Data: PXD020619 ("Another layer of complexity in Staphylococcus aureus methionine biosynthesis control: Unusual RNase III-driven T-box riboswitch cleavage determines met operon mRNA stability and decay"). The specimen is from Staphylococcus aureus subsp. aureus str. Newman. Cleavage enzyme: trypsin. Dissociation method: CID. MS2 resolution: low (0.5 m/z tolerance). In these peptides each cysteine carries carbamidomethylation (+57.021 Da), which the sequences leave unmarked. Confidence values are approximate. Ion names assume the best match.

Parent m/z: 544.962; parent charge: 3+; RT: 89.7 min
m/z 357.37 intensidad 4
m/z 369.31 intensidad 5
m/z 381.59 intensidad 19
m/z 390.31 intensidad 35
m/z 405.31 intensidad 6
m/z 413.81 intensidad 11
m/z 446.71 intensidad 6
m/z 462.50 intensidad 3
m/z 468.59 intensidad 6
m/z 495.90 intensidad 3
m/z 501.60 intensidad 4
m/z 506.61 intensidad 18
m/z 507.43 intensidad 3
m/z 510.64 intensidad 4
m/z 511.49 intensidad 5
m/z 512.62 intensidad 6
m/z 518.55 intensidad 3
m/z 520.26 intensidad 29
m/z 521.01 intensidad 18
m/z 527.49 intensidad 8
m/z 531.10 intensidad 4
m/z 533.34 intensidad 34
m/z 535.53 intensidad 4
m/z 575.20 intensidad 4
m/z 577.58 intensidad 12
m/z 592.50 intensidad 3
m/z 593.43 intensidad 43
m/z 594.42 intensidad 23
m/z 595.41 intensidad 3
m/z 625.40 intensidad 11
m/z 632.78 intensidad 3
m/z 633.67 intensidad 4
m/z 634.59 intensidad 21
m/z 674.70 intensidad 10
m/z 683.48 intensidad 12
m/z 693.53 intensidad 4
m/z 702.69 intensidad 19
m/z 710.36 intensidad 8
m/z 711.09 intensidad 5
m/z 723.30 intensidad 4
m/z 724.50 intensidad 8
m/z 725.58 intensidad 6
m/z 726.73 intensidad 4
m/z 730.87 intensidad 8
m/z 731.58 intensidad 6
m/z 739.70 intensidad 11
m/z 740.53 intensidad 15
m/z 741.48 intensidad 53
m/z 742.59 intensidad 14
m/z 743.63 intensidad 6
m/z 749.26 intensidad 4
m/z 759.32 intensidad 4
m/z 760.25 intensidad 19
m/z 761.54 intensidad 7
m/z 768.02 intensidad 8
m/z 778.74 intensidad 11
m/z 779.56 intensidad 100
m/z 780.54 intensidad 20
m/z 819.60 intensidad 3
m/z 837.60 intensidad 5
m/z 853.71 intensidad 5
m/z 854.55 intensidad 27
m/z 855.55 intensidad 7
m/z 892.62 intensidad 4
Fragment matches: {"369.31": "y3 +TLK(+8.01)", "593.43": "y5 +SH", "779.56": "y6 +W", "390.31": "y6^2+", "892.62": "y7 +I", "634.59": "y10^2+ +IDF", "702.69": "y11^2+ +K(+8.01)", "760.25": "y12^2+ +D", "741.48": "b6", "854.55": "b7 +I", "683.48": "b11^2+", "625.40": "y10-H2O^2+", "742.59": "b6 iso1", "780.54": "y6 iso1", "855.55": "b7 iso1"}
First choice: NDK(+8.01)IDFIWSHTLK(+8.01)
Probability: 99%
Modified residues: a heavy SILAC label on K3 and a heavy SILAC label on K13; Theoretical neutral mass: 1631.8642 Da; Matched intensity: 50%; Bonds covered: 8 of 12; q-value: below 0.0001; From protein: Thioredoxin reductase (trxB, P66010); Position in protein: 192-204; Taxon: Staphylococcus aureus; Order taken from the database: I4-F6, S9-H10, L12-K13